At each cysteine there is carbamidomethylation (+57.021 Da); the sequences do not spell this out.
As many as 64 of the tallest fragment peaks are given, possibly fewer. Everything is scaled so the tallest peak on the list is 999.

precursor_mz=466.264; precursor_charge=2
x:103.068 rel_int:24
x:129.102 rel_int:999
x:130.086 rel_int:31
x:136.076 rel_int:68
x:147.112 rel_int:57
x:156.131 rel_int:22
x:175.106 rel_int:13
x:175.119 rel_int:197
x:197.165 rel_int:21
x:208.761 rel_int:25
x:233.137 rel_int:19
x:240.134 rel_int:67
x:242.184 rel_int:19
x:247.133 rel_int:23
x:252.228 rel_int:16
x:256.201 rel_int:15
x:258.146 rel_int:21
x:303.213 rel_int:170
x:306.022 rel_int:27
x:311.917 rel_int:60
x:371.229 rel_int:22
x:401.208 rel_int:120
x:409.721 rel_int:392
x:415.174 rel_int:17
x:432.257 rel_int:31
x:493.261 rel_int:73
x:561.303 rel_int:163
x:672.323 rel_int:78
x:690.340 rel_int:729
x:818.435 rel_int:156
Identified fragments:
  175.119 y1
  303.213 y2
  432.257 y3
  561.303 y4
  690.340 y5
  818.435 y6
  409.721 y6++
  242.184 b2
  371.229 b3
  672.323 y5-H2O
  401.208 y6-NH3++
  240.134 internal KE-H2O
  258.146 internal KE
Sequence: LKEEEKR
Est. probability: 50%
Not ruled out: IKEEEKR (confidence 50%)
The I/L forms fit the peaks equally well.

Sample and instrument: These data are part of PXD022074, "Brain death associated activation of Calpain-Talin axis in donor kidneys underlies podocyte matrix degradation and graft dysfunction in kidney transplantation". The specimen is from Homo sapiens. Conditions of this sample: run type: fraction series; material: kidney cortex biopsy, pooled; fraction: gel slice 07. Enzyme used for proteolysis: trypsin. Instrument for these spectra: Q Exactive HF.